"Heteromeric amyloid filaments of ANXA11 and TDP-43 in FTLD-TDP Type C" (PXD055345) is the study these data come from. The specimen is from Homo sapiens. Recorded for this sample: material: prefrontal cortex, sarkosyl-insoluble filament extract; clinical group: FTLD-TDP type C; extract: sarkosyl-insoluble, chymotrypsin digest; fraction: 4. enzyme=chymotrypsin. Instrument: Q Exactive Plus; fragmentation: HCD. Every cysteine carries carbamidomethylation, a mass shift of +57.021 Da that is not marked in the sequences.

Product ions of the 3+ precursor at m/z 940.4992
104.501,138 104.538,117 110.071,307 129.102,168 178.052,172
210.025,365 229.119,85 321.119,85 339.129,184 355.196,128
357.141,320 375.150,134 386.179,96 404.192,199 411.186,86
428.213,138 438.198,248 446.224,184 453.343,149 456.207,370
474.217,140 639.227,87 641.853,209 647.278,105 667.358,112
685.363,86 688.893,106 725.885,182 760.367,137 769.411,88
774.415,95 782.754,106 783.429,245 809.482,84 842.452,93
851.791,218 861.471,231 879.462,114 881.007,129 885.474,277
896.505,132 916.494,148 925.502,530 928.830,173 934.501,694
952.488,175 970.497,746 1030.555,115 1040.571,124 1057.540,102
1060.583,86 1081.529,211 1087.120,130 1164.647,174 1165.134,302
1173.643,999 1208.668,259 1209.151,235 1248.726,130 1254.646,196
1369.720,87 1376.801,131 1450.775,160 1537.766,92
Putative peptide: EGSTVPEKKTPKSPVGVQPILNEHTF
Probability: 0.90
PTMs: none; Molecular formula: C126H203N33O40; Theoretical neutral mass: 2818.4865 Da; Error: -3.8 ppm; Explained intensity: 66%; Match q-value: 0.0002; From protein: Haptoglobin (HP, P00738); Organism: Homo sapiens; Observed mass: 2818.476 Da
Marked peaks:
404.192 y3+
647.278 y5+
760.367 y6+
970.497 y8+
1254.646 y11+
1450.775 y13+
725.885 y13++
769.411 y14++
1060.583 y19++
1173.643 y21++
375.150 b4+
474.217 b5+
1057.540 b10+
641.853 b12++
1369.720 b13+
685.363 b13++
783.429 b15++
861.471 b17++
925.502 b18++
1030.555 b20++
1087.120 b21++
1208.668 b23++
386.179 y3-H2O+
952.488 y8-H2O+
1081.529 y9-NH3+
1164.647 y21-H2O++
1165.134 y21-NH3++
357.141 b4-H2O+
456.207 b5-H2O+
774.415 b15-H2O++
916.494 b18-H2O++
446.224 a5+
934.501 p-H2O+++
355.196 int(PEK)
110.071 Imm-H